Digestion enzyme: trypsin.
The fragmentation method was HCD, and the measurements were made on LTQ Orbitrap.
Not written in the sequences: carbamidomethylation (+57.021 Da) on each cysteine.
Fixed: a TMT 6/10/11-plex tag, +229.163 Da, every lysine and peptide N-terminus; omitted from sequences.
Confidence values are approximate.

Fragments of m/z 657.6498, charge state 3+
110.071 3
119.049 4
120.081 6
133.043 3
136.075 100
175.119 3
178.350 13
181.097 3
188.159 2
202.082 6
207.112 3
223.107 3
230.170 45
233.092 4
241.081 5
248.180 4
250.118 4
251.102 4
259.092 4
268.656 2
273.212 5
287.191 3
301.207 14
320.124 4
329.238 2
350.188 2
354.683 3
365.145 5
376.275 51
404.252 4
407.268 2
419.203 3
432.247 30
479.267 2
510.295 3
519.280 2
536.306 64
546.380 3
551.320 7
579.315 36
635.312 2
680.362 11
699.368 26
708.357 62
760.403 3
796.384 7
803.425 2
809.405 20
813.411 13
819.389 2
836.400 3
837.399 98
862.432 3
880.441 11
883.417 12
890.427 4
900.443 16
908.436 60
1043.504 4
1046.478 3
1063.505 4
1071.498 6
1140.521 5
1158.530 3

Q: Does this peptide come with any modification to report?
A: No.

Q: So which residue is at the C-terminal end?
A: The residue is lysine (K).

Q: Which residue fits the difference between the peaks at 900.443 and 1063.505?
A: A residue mass of 163.063, that of tyrosine (Y), matches the observed gap of 163.062.

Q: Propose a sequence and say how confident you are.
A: {"AMFEEAYSNYCK": 0.99}

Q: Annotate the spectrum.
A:
y(1): 376.28
y(2): 536.31
y(2)++: 268.66
y(3): 699.37
y(3)++: 350.19
y(4): 813.41
y(5): 900.44
y(6): 1063.51
b(1): 301.21
b(2): 432.25
b(3): 579.32
b(4): 708.36
b(5): 837.40
b(6): 908.44
b(7): 1071.50
b(8): 1158.53
y(2)-NH3: 519.28
y(4)-NH3: 796.38
y(5)-NH3: 883.42
y(6)-NH3: 1046.48
b(5)-H2O: 819.39
b(6)-H2O: 890.43
b(8)-H2O: 1140.52
a(1): 273.21
a(2): 404.25
a(3): 551.32
a(4): 680.36
a(5): 809.41
a(6): 880.44
a(7): 1043.50
internal SN: 202.08
internal YS-CO: 223.11
internal YS-H2O: 233.09
internal EE-H2O: 241.08
internal YS: 251.10
internal EE: 259.09
internal YSN: 365.15
imm F: 120.08
imm C(cam): 133.04
imm Y: 136.08
tag ion: 230.17